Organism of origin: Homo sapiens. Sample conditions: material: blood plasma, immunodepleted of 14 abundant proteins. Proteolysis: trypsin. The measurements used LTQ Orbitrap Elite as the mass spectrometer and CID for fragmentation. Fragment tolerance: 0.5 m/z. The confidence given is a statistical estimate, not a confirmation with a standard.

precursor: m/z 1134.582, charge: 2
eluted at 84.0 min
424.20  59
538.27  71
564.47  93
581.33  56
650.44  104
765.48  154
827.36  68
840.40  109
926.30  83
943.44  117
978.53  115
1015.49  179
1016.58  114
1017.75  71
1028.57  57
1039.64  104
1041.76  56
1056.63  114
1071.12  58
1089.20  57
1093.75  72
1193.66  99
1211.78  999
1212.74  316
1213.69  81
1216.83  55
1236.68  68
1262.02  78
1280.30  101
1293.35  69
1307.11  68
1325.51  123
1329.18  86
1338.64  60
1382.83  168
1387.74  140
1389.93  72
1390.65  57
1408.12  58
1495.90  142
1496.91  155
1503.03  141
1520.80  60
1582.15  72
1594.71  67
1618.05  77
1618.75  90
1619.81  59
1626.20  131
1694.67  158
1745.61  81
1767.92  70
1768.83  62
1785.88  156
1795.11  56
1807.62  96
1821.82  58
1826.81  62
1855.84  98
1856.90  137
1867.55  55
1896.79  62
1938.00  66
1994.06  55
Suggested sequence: NVVVAC(+57.02)EN(+0.98)GLPVHLDQSIFR (likely)
Measured neutral mass: 2267.149 Da
Identified fragments:
650.44,y5
765.48,y6
1015.49,y8
1211.78,y10
1496.91,y13
1626.20,y14
1785.88,y15
1856.90,y16
978.53,y17++
1390.65,b13
1618.75,b15
1193.66,y10-H2O
1767.92,y15-H2O
1938.00,y17-H2O
926.30,b9-H2O
1039.64,b10-H2O
1236.68,b12-NH3
1016.58,y8 iso1
1212.74,y10 iso1
1619.81,b15 iso1